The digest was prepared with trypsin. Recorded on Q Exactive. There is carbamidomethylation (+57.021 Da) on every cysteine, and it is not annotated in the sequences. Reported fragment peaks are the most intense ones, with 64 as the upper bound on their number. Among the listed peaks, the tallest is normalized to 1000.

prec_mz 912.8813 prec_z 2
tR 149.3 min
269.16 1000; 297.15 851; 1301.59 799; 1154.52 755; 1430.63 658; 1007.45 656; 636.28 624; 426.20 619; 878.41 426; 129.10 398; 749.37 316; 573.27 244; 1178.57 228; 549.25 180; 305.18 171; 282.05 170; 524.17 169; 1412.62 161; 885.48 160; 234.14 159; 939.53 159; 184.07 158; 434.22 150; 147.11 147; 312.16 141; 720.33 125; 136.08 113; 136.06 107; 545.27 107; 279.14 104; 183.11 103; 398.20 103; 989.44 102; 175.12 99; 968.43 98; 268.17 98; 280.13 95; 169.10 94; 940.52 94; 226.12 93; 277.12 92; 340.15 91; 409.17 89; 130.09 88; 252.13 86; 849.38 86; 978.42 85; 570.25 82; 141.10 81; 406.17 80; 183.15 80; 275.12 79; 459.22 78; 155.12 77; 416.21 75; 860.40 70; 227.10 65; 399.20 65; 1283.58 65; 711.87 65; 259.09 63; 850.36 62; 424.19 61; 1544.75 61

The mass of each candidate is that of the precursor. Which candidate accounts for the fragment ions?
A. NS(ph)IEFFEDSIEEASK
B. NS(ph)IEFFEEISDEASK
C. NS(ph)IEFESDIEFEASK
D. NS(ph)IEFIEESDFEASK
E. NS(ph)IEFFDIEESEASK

Select B (NS(ph)IEFFEEISDEASK).

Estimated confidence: firm, 99%
Peak annotations: {"y1-H2O": 129.10, "y1-NH3": 130.09, "y1": 147.11, "b2-H3PO4": 184.07, "y2": 234.14, "internal EE": 259.09, "internal EF": 277.12, "b2": 282.05, "b3-H3PO4": 297.15, "y3": 305.18, "y4-H2O": 416.21, "internal EFF": 424.19, "b4-H3PO4": 426.20, "y4": 434.22, "b4": 524.17, "y5": 549.25, "b5-H3PO4": 573.27, "y6": 636.28, "b6-H3PO4": 720.33, "y7": 749.37, "b7-H3PO4": 849.38, "y8-H2O": 860.40, "y8": 878.41, "b8-H3PO4": 978.42, "y9-H2O": 989.44, "y9": 1007.45, "y10": 1154.52, "y11-H2O": 1283.58, "y11": 1301.59, "y12-H2O": 1412.62, "y12": 1430.63}